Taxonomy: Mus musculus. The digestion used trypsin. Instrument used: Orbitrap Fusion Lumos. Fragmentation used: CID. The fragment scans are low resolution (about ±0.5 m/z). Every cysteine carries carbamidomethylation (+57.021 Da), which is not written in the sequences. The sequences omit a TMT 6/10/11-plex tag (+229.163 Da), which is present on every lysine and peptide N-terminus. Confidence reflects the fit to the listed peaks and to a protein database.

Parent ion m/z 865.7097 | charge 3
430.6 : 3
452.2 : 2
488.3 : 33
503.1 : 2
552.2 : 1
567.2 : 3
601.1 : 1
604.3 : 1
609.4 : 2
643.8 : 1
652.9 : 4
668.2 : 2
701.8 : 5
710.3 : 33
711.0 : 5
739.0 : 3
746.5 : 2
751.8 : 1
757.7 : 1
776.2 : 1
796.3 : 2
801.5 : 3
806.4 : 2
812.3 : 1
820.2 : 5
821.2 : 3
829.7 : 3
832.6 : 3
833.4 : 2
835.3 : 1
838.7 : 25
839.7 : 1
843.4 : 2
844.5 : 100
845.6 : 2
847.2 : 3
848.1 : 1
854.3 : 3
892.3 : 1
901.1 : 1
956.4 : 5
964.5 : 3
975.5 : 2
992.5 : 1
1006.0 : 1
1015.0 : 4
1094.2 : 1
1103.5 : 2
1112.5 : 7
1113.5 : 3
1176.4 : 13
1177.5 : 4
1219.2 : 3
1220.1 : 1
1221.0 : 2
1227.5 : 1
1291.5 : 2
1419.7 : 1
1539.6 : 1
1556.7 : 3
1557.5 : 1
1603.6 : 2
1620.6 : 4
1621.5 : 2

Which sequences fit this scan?
RCTVNDQNSDGYCQTGTM(+15.99)SR - almost certain, 99%

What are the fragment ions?
710.3 is b10^2+, 488.3 is b6^2+, 1176.4 is y10, 956.4 is y8, 820.2 is b12^2+, 652.9 is b9^2+, 1620.6 is y14, 1015.0 is b15^2+, 1177.5 is y10 M+1, 739.0 is b11^2+, 964.5 is b14^2+, 430.6 is b5^2+, 567.2 is y5, 1603.6 is y14-NH3, 609.4 is b8^2+, 1291.5 is y11, 975.5 is b6, 1621.5 is y14 M+1

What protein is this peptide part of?
Desmoplakin (Dsp, E9Q557), residues 57 to 76.

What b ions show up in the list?
b5, b6, b8, b9, b10, b11, b12, b14 and b15.

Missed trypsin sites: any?
Missed cleavages: 1; C-terminal to R1.

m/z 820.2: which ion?
m/z 820.2 is b12^2+: the first 12 residues (RCTVNDQNSDGY), charge 2+.